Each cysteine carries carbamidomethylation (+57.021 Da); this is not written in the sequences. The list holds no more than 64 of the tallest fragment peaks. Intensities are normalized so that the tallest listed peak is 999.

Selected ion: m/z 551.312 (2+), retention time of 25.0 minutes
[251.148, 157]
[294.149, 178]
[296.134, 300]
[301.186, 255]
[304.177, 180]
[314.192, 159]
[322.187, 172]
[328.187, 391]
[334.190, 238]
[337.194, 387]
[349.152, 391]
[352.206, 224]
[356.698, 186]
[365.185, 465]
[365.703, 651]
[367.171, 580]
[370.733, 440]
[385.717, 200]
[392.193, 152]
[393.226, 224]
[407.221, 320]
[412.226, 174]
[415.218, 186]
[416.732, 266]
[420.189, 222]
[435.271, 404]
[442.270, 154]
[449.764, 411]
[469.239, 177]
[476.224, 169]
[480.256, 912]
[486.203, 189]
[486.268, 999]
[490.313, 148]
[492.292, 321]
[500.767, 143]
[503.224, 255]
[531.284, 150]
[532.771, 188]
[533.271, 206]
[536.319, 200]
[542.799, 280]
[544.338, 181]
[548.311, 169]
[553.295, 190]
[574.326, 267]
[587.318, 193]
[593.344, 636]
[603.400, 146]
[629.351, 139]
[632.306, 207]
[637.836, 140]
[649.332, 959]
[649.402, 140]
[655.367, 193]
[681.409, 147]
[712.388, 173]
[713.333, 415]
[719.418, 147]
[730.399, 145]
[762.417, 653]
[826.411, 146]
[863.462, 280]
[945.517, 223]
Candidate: RPEAAAIAFR (90%)
Modifications: none; Formula: C49H80N16O13; Monoisotopic mass: 1100.6091 Da; Intensity explained: 10%; Bonds covered: 4 of 9; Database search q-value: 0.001; Precursor neutral mass: 1100.609 Da
Annotation:
[251.148, 157] (n/a)
[294.149, 178] (n/a)
[296.134, 300] (n/a)
[301.186, 255] (n/a)
[304.177, 180] (y2-H2O)
[314.192, 159] (n/a)
[322.187, 172] (y2)
[328.187, 391] (n/a)
[334.190, 238] (n/a)
[337.194, 387] (n/a)
[349.152, 391] (n/a)
[352.206, 224] (n/a)
[356.698, 186] (n/a)
[365.185, 465] (n/a)
[365.703, 651] (n/a)
[367.171, 580] (n/a)
[370.733, 440] (n/a)
[385.717, 200] (n/a)
[392.193, 152] (n/a)
[393.226, 224] (y3)
[407.221, 320] (n/a)
[412.226, 174] (n/a)
[415.218, 186] (n/a)
[416.732, 266] (n/a)
[420.189, 222] (n/a)
[435.271, 404] (n/a)
[442.270, 154] (n/a)
[449.764, 411] (n/a)
[469.239, 177] (n/a)
[476.224, 169] (n/a)
[480.256, 912] (n/a)
[486.203, 189] (n/a)
[486.268, 999] (n/a)
[490.313, 148] (n/a)
[492.292, 321] (n/a)
[500.767, 143] (n/a)
[503.224, 255] (n/a)
[531.284, 150] (n/a)
[532.771, 188] (n/a)
[533.271, 206] (n/a)
[536.319, 200] (n/a)
[542.799, 280] (precursor-NH3++)
[544.338, 181] (n/a)
[548.311, 169] (n/a)
[553.295, 190] (n/a)
[574.326, 267] (n/a)
[587.318, 193] (n/a)
[593.344, 636] (n/a)
[603.400, 146] (n/a)
[629.351, 139] (n/a)
[632.306, 207] (n/a)
[637.836, 140] (n/a)
[649.332, 959] (n/a)
[649.402, 140] (n/a)
[655.367, 193] (n/a)
[681.409, 147] (n/a)
[712.388, 173] (n/a)
[713.333, 415] (n/a)
[719.418, 147] (y7)
[730.399, 145] (n/a)
[762.417, 653] (b8-H2O)
[826.411, 146] (n/a)
[863.462, 280] (n/a)
[945.517, 223] (y9)

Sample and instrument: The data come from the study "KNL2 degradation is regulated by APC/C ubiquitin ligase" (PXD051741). The sample was taken from Arabidopsis thaliana. Conditions of this sample: extract: IgG bead affinity purification, in-gel tryptic digest. Protease used: trypsin. Acquisition was done on maXis.